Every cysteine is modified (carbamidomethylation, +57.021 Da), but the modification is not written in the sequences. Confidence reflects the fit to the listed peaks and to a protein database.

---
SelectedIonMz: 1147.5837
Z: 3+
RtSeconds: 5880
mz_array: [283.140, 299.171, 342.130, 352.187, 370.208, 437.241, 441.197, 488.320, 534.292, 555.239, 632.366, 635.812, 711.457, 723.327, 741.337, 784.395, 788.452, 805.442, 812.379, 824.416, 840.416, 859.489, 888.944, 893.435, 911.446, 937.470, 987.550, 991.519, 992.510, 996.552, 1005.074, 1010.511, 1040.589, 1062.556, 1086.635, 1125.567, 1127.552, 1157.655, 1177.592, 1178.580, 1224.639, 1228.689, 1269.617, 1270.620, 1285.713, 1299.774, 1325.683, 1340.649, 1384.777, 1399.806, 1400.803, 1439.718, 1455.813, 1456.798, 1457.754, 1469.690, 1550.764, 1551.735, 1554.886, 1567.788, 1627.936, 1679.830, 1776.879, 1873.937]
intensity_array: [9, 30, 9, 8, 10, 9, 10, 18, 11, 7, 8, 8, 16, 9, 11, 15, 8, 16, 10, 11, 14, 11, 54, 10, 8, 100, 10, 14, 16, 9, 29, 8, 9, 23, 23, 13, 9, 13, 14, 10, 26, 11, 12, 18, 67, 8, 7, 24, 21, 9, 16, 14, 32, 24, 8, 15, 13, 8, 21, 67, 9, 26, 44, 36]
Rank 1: NAIAAGFLTHEVTNQPPPLEYDAWTTDTVLR [90%]
Chemical formula: C155H234N40O49; Explained intensity: 54%; Bonds covered: 16 of 30; Protein match: Acyl-CoA dehydrogenase (MXAN_7311, Q1CVZ9); Order not shown by the fragments: N1-I3, A5-E11, P18-L19, T25-D27, T28-R31
Interpreted peaks: y16^2+ 937.47; b15 1567.79; y15^2+ 888.94; y15 1776.88; y16 1873.94; b3 299.17; b12 1224.64; y14 1679.83; y11 1340.65; y9 1062.56; y4 488.32; y7 805.44; b15^2+ 784.40; y12 1469.69; y14^2+ 840.42; b14 1439.72; y8 991.52; y10 1177.59; b11 1125.57; b15-NH3 1550.76; int. PPPLE 534.29; b16-NH3^2+ 824.42; b4 370.21; int. PPLE 437.24; b13 1325.68

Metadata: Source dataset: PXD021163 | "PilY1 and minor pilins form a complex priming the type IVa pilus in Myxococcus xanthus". The analysed material came from Myxococcus xanthus DK 1622. Enzyme: trypsin. Note that the instrument was Q Exactive.